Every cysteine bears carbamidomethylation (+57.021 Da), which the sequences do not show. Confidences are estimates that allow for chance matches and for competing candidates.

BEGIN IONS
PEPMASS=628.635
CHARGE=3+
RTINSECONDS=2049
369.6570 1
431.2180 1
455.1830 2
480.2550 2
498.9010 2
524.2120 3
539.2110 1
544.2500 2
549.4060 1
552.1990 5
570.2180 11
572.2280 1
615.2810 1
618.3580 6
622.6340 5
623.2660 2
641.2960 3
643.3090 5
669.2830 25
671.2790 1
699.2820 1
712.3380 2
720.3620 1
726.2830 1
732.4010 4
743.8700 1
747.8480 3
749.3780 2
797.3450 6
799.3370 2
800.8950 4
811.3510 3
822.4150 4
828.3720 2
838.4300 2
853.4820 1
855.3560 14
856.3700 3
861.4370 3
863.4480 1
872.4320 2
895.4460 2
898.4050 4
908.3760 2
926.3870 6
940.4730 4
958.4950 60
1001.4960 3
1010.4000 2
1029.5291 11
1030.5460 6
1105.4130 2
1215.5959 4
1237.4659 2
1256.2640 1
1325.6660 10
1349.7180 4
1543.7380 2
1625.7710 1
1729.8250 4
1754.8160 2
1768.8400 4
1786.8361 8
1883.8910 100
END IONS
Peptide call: PGEGGGDVWAPENTDKVR
Estimated confidence: 99%
Elemental formula: C80H122N24O29
Monoisotopic mass: 1882.8810 Da
Matched intensity: 76%
Protein: Iron complex outermembrane recepter protein (SAMN05444388_10372, A0A1M5KGD8)
Protein's organism: Flavobacterium johnsoniae
Precursor neutral mass: 1882.883 Da
Order not fixed by the main ion series: T14-R18
Explained peaks: 1883.8910 -> parent; 958.4950 -> y8; 669.2830 -> b8; 855.3560 -> b9; 570.2180 -> b7; 1029.5291 -> y9; 1786.8361 -> y17; 618.3580 -> y5; 926.3870 -> b10; 797.3450 -> b16-NH3^2; 552.1990 -> b7-H2O; 622.6340 -> parent-H2O^3; 940.4730 -> y8-H2O; 1729.8250 -> y16; 1215.5959 -> y10; 898.4050 -> a10; 800.8950 -> y15^2; 732.4010 -> y6; 1768.8400 -> y17-H2O; 861.4370 -> y7; 455.1830 -> b6; 1543.7380 -> y14; 908.3760 -> b10-H2O; 431.2180 -> y7^2; 743.8700 -> y13^2

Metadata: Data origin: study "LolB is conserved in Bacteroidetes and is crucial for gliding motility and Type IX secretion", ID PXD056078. Organism: Flavobacterium johnsoniae. enzyme=trypsin. Mass spectrometer: timsTOF Pro.